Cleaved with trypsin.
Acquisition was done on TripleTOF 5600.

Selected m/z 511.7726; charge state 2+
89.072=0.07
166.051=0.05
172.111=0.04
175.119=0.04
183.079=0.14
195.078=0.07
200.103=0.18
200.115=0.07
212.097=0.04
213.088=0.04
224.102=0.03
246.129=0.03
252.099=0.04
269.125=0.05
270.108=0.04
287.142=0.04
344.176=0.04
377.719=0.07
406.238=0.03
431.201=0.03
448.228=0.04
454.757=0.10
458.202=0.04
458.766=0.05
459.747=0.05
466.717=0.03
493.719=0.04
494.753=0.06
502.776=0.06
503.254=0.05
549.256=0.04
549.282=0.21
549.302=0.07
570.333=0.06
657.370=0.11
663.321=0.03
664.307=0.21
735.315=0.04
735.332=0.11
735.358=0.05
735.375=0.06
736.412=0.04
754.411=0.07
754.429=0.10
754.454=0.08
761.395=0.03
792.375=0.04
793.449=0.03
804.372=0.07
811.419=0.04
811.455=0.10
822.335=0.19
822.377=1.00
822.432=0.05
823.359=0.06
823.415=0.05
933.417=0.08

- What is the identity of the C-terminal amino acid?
  Arginine (R).

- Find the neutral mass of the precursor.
  That works out to 1021.531 Da: (m/z − 1.00728) × 2.

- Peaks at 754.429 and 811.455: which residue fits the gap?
  The spacing of 57.026 matches glycine (G), whose residue mass is 57.021.

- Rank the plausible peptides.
  NPGPSGPQLR
Match probability: 0.99

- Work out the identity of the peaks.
  - y1, 175.119
- b2-NH3, 195.078
- b3-NH3, 252.099
- b3, 269.125
- y7²⁺, 377.719
- y9²⁺, 454.757
- prec-H2O²⁺, 502.776
- prec-NH3²⁺, 503.254
- y5, 570.333
- y6, 657.370
- b8, 735.332
- y7-H2O, 736.412
- y7, 754.429
- y8, 811.455

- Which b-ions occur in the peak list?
  b3 and b8.

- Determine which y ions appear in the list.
  y1, y5, y6, y7, y8 and y9.

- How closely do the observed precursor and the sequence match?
  With a calculated m/z of 511.7725, the error comes to +0.2 ppm.